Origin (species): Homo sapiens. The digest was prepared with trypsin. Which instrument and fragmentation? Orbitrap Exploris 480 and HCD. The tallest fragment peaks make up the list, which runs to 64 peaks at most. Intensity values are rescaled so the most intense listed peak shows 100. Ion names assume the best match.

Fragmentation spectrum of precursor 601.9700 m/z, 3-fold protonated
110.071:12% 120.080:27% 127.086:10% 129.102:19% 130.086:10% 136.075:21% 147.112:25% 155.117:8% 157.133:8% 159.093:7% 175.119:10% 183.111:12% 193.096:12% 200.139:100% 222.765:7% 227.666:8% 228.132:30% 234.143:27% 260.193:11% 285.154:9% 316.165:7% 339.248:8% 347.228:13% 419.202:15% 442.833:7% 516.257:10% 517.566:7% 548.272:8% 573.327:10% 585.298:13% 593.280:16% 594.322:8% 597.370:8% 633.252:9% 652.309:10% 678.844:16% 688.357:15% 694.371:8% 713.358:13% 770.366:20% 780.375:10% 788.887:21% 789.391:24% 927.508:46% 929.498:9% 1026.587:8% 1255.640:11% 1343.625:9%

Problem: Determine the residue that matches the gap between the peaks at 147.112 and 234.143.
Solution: gap=87.031; residue=serine (S); residue mass=87.032

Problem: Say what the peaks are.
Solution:
- 147.112: y1
- 234.143: y2
- 347.228: y3
- 597.370: y5
- 927.508: y8
- 1255.640: y11
- 678.844: y12^2
- 788.887: y14^2
- 228.132: b2
- 285.154: b3
- 129.102: y1-18
- 130.086: y1-17
- 780.375: y14-17^2
- 200.139: a2
- 110.071: immonium H
- 136.075: immonium Y
- 789.391: y14^2+i

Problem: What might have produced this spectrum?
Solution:
* NIGYTDNVGC(+57.02)IHLISK 99%

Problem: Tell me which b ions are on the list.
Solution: b2 and b3.

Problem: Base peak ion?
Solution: Assignment for m/z 200.139: a2, i.e. the first 2 residues (NI), charge 1+, minus CO.